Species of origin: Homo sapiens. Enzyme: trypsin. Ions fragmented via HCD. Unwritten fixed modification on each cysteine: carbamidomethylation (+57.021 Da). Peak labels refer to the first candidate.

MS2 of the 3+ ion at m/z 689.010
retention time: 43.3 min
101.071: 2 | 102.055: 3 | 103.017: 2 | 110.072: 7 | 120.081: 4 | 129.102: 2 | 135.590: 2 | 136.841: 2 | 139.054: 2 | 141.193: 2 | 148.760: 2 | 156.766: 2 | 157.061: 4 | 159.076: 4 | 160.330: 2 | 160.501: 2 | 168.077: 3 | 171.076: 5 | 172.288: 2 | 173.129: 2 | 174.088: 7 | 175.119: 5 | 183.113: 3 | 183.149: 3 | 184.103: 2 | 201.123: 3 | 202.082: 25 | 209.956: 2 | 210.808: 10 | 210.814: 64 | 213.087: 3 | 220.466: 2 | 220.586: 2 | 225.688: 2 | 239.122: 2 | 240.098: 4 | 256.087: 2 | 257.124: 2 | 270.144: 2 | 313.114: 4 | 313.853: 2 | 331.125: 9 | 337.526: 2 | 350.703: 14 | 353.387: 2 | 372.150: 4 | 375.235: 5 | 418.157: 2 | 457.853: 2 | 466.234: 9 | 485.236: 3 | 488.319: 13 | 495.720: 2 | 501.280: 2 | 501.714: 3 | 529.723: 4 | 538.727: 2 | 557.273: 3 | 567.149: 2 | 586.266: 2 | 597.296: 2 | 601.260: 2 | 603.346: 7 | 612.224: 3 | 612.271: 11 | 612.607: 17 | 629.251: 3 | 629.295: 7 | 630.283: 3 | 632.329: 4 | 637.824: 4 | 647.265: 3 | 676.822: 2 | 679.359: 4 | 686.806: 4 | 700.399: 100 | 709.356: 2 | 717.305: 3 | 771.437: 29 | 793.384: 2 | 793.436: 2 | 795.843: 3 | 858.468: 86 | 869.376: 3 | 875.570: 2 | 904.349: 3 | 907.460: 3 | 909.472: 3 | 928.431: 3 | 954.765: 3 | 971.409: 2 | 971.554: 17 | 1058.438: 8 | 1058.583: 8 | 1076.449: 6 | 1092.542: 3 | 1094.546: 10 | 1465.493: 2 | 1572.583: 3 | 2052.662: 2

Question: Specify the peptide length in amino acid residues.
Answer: Residue count: 21.

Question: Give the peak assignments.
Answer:
y1: 175.119
y3: 375.235
y4: 488.319
y5: 603.346
y6: 700.399
y6^2: 350.703
y7: 771.437
y8: 858.468
y9: 971.554
y10: 1058.583
b2: 202.082
b3: 331.125
b4: 418.157
b7: 647.265
b3-H2O: 313.114
b7-H2O: 629.251
b12-H2O: 1076.449
a2: 174.088
int(GT): 159.076
int(SL-CO): 173.129
int(SL-H2O): 183.113
int(SL): 201.123
int(PD): 213.087
E immonium: 102.055

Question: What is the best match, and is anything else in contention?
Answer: NSESGTATTGTSLSAPDITVR
Estimated confidence: 0.99